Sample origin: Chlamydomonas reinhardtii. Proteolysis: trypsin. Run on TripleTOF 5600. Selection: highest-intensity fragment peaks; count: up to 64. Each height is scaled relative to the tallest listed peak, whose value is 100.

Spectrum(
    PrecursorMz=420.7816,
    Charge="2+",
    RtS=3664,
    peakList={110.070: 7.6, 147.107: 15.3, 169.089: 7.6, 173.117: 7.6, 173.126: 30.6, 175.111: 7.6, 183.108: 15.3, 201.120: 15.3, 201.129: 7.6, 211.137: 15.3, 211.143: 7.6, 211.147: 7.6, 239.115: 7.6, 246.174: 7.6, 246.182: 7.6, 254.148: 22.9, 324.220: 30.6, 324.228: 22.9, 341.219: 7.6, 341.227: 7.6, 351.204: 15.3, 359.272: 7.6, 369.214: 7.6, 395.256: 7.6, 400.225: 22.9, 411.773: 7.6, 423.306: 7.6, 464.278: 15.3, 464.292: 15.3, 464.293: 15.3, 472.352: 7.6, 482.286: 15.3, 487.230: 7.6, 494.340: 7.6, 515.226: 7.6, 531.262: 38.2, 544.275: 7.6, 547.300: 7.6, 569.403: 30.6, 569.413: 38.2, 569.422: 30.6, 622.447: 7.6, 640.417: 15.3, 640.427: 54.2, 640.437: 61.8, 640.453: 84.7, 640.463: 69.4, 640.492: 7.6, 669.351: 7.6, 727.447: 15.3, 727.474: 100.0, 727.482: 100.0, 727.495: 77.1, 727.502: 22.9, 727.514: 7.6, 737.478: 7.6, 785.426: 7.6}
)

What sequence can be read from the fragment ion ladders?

The 2+ precursor ion, m/z 420.7816, has neutral mass 839.549 Da.

y ions: C-terminus first, starting mass water plus a proton (19.018):
y2 246.182: +227.164 = possibly K + V (order not shown)
y3 359.272: +113.090 = L/I
y4 472.352: +113.080 = L/I
y5 569.403: +97.051 = P
y6 640.437: +71.034 = A
y7 727.474: +87.037 = S
From the last y ion to the intact peptide (MH+): 113.08 = L/I

b-ion series, N-terminus onward, starting at 1.007 (a proton):
b2 201.120: +200.113 = possibly L/I + S, or T + V (order not shown)
b4 369.214: +168.094 = possibly A + P (order not shown)

Combined: LSAPLL<227.164>. These steps give only the mass of each gap. L stands for leucine or isoleucine, which have the same mass.

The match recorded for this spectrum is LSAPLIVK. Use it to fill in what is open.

227.164: VK, 227.163 by calculation
Whole peptide: calculated 839.548 Da, measured 839.549.

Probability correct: 0.99
Fragment matches:
a2	173.126
b2	201.120
y2	246.182
b3-H2O	254.148
PLI internal	324.228
a4	341.219
b4-H2O	351.204
y3	359.272
b4	369.214
prec-H2O++	411.773
b5-H2O	464.292
y4	472.352
y5	569.403
y6	640.437
y7	727.474